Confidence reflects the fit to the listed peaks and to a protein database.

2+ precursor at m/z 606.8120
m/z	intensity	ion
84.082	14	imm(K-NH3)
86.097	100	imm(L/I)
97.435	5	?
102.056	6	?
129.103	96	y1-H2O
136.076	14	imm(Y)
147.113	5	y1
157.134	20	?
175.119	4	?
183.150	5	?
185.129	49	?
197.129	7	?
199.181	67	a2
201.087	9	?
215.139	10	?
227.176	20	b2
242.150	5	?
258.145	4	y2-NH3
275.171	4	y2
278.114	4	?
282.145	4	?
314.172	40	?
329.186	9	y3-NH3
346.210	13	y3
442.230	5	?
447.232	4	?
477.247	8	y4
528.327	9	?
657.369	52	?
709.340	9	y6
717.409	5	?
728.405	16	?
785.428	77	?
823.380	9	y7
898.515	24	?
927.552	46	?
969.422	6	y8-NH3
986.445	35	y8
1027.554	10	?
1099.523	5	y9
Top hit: IIYNTMMAQK
Estimated probability: 0.99
Other candidates: -
PTMs: none
Cleavages seen: 8 of 9
Protein match: Predicted gene 1140 (Gm14692, A2BH01)
Position in protein: 153-162
Taxon: Mus musculus
Observed mass: 1211.609 Da
Residues whose order the peaks leave open: T5-M6

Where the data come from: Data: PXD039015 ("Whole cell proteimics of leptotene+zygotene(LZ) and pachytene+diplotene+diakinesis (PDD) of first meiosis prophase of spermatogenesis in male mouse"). Sample: Mus musculus. Digestion was done with trypsin. Peptides were fragmented with HCD and the spectra were recorded on Q Exactive Plus.